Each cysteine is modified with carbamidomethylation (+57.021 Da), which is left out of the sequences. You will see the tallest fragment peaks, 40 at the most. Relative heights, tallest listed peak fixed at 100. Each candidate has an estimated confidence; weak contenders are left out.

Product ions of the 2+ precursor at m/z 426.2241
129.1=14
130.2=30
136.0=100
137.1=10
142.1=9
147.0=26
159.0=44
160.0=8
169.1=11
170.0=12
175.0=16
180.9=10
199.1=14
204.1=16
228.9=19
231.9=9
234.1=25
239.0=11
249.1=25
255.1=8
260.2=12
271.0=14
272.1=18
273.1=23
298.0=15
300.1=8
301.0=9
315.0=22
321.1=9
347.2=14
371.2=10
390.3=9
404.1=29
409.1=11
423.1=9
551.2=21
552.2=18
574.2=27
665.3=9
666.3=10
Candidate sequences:
* NWFGLSK (confidence 0.98)
Modifications: none | Formula: C41H58N10O10 | Bonds covered: 5 of 6 | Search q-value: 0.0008 | Protein match: PepSY-associated TM helix (Tery_4489, Q10W99) | Residues the ladder does not order: N1-W2
Interpreted peaks: y1 +K at 147.0, y2 +S at 234.1, y3 +L at 347.2, y4 +G at 404.1, y5 +F at 551.2, b2 +NW at 301.0, y1-H2O at 129.1, a2 at 273.1, imm(W) at 159.0

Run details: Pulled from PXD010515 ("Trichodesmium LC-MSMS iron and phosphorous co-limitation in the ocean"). The sample was taken from Trichodesmium erythraeum IMS101. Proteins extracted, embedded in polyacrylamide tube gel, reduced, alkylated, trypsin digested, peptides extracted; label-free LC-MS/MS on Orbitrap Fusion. Recorded for this sample: strain: IMS101. Digestion protease: trypsin. Instrument: Orbitrap Fusion. Low-resolution MS/MS; allow 0.5 m/z on fragment masses.